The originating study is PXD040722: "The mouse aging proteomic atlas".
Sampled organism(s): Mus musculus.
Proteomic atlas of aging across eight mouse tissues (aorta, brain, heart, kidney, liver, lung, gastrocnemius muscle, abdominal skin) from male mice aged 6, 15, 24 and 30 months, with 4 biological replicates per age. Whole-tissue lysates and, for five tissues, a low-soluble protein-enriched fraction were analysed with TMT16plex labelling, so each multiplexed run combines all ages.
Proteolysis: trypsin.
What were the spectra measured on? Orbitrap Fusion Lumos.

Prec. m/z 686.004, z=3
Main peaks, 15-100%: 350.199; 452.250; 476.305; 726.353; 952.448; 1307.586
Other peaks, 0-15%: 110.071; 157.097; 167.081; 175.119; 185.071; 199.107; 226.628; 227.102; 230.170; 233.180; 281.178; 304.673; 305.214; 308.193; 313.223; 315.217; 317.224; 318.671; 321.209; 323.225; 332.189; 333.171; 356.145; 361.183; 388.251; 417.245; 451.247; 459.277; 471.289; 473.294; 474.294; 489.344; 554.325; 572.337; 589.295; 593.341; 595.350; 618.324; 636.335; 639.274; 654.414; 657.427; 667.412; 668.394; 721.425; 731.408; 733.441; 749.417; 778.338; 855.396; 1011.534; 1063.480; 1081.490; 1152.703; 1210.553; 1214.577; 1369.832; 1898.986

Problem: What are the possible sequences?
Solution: (tmtpro)-M(ox)PSIPEEPEHGDLER
Conf.: confident, 99%

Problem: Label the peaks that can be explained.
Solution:
* 110.07 = H immonium
* 175.12 = y1
* 305.21 = cleaved tag
* 356.15 = internal PEE
* 417.25 = y3
* 452.25 = b1
* 572.34 = b3-CH4SO
* 589.30 = y5
* 618.32 = b3-H2O
* 636.34 = b3
* 721.43 = a4
* 726.35 = y6
* 731.41 = b4-H2O
* 749.42 = b4
* 855.40 = y7
* 952.45 = y8
* 1063.48 = y9-H2O
* 1081.49 = y9
* 1307.59 = y11

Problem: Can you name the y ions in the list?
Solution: y1, y3, y5, y6, y7, y8, y9 and y11.

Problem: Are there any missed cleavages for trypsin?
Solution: Zero.